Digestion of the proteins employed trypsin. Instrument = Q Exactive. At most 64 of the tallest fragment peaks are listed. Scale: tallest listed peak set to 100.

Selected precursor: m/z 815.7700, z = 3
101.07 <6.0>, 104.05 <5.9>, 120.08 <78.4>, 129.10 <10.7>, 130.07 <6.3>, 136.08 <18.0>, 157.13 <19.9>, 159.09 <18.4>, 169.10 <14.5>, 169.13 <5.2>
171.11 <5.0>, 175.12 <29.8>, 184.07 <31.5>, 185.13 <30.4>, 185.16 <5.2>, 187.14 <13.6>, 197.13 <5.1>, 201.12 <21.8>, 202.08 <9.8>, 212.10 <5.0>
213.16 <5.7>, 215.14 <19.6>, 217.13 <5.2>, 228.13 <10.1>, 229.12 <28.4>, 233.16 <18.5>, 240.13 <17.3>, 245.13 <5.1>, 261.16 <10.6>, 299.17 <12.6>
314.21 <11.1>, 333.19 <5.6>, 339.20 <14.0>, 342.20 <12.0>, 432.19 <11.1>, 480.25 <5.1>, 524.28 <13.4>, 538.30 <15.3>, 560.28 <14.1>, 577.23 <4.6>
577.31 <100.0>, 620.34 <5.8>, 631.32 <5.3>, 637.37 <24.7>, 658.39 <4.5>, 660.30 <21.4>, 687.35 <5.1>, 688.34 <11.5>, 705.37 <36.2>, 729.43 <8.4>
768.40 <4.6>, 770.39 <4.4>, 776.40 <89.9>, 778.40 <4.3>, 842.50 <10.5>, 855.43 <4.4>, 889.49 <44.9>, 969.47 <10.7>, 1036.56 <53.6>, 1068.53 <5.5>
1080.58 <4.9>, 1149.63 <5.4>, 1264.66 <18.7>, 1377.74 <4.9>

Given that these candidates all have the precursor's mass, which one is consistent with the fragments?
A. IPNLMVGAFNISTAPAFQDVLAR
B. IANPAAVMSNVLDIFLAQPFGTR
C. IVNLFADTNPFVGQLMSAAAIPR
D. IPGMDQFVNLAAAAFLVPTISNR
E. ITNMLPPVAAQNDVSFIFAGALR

B, which is IANPAAVMSNVLDIFLAQPFGTR. Matched fragment ions of the b and y series: 1 for A, 19 for B, 3 for C, 1 for D and 2 for E.

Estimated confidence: 0.99
Interpreted peaks:
| m/z | ion |
|---|---|
| 175.12 | y1 |
| 333.19 | y3 |
| 480.25 | y4 |
| 577.31 | y5 |
| 705.37 | y6 |
| 776.40 | y7 |
| 889.49 | y8 |
| 1036.56 | y9 |
| 1149.63 | y10 |
| 1264.66 | y11 |
| 1377.74 | y12 |
| 185.13 | b2 |
| 299.17 | b3 |
| 538.30 | b6 |
| 637.37 | b7 |
| 768.40 | b8 |
| 855.43 | b9 |
| 969.47 | b10 |
| 1068.53 | b11 |
| 560.28 | y5-17 |
| 687.35 | y6-18 |
| 688.34 | y6-17 |
| 620.34 | b7-17 |
| 157.13 | a2 |
| 169.10 | internal PA |
| 171.11 | internal AV |
| 184.07 | internal SN-18 |
| 185.16 | internal VL-28 |
| 201.12 | internal LD-28 |
| 202.08 | internal SN |
| 212.10 | internal NP |
| 213.16 | internal VL |
| 217.13 | internal PF-28 |
| 229.12 | internal LD |
| 233.16 | internal IF-28 |
| 240.13 | internal PAA |
| 245.13 | internal PF |
| 261.16 | internal IF |
| 339.20 | internal PAAV |
| 342.20 | internal LDI |
| 432.19 | internal VMSN |
| 101.07 | imm(Q) |
| 104.05 | imm(M) |
| 120.08 | imm(F) |